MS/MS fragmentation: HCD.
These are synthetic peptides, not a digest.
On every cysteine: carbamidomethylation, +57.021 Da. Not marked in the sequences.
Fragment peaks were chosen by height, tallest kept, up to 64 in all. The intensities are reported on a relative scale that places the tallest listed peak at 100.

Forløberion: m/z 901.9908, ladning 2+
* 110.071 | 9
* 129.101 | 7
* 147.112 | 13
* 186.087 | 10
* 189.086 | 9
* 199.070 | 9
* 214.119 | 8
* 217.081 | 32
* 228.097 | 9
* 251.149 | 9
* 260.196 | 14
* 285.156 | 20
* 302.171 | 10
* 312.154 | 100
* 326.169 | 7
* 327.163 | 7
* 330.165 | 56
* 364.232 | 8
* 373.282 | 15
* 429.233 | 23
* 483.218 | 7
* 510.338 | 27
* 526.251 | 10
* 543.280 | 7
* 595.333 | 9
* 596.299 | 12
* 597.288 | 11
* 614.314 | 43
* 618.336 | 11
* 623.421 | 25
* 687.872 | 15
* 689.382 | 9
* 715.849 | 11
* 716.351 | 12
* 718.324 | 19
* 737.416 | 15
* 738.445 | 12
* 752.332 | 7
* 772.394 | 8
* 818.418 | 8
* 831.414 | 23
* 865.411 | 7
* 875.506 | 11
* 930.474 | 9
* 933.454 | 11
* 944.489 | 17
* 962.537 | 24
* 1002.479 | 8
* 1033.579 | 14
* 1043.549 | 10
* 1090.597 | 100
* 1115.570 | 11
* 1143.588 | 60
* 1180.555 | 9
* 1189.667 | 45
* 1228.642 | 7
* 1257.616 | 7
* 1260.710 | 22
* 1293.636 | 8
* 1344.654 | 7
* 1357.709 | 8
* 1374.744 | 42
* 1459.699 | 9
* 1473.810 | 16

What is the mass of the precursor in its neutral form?
Subtract 1.00728 from the m/z and multiply the result by 2: 1801.967 Da.

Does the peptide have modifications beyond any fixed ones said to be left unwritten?
Nope.

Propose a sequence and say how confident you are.
DTIVNAVGASHDIHLLK
Reliability: very strong

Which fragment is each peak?
  312.154 b3-H2O
  1090.597 y10
  330.165 b3
  1189.667 y11
  614.314 b6
  1374.744 y13
  217.081 b2
  510.338 y4
  623.421 y5
  962.537 y8
  429.233 b4
  1260.710 y12
  285.156 int(VNA)
  1473.810 y14
  373.282 y3
  687.872 y13++
  737.416 y14++
  260.196 y2
  1033.579 y9
  147.112 y1
  738.445 y6
  596.299 b6-H2O
  716.351 b14++ isotope
  875.506 y7
  715.849 b14++
  597.288 b6-NH3
  526.251 b5-NH3
  186.087 int(NA)
  302.171 a3
  595.333 y11++
  199.070 b2-H2O
  110.071 Imm-H
  1180.555 b12
  251.149 int(IH)
  189.086 a2
  1293.636 b13
  772.394 b15++
  1357.709 y13-NH3
  214.119 int(VN)
  364.232 int(IHL)
  543.280 b5
  129.101 y1-H2O

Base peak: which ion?
m/z: 312.154 | Ion: b3-H2O | Description: the first 3 residues (DTI), charge 1+ after loss of water

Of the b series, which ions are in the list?
b2, b3, b4, b5, b6, b12, b13, b14 and b15.

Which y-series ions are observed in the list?
y1, y2, y3, y4, y5, y6, y7, y8, y9, y10, y11, y12, y13 and y14.

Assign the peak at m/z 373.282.
You are looking at y3 at m/z 373.282, which corresponds to the last 3 residues (LLK), charge 1+.